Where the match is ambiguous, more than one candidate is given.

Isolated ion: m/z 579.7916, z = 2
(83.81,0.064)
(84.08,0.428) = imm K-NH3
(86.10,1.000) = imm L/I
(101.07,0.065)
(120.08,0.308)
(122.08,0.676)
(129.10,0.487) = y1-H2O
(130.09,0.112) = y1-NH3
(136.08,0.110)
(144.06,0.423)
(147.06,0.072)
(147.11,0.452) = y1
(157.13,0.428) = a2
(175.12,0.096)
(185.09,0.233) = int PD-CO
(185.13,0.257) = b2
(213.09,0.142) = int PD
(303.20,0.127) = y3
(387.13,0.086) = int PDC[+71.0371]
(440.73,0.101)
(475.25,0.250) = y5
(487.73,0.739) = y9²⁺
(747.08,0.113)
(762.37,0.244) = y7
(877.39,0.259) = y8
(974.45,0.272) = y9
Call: LAPDC[+71.0371]IGDGVK - 0.75

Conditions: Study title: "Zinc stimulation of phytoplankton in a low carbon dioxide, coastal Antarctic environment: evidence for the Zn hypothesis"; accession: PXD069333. Conditions of this sample: organism: marine phytoplankton community (marine metagenome); material: seawater particulate biomass on GFF filter; setting: coastal Antarctic surface ocean, shipboard incubation; treatment: zinc. Proteolytic enzyme: trypsin. The spectra were recorded on Orbitrap Fusion.